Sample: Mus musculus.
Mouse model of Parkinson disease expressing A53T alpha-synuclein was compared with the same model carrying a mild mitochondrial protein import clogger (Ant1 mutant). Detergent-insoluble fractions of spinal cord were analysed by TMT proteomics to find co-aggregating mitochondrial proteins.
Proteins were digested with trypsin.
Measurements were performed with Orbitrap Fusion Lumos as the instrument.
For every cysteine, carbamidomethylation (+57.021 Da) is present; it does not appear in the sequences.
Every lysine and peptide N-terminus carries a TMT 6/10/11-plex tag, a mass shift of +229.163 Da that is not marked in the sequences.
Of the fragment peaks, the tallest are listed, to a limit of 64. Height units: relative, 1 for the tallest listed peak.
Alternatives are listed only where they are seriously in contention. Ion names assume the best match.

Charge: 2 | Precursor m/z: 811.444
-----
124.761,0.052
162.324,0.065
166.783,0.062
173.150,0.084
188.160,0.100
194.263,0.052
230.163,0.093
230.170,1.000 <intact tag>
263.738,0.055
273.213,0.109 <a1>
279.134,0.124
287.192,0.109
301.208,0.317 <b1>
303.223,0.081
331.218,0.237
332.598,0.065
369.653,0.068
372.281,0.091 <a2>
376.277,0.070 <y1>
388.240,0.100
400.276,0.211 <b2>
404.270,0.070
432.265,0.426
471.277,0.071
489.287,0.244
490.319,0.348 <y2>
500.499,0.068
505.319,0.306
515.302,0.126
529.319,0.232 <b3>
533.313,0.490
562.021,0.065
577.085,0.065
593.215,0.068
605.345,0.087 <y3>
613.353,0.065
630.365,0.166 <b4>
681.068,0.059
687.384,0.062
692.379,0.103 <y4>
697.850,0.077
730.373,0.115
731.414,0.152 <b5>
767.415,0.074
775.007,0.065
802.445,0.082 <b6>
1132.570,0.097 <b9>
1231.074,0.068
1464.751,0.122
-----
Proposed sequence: AVETTAQSDNK (0.99)
PTMs: only the fixed ones
Elemental formula: C62[13C]8H118N16[15N]2O25
Calculated monoisotopic mass: 1620.8725 Da
Share of listed intensity explained: 43%
Backbone bonds with an ion: 10 of 10
Neutral mass: 1620.873 Da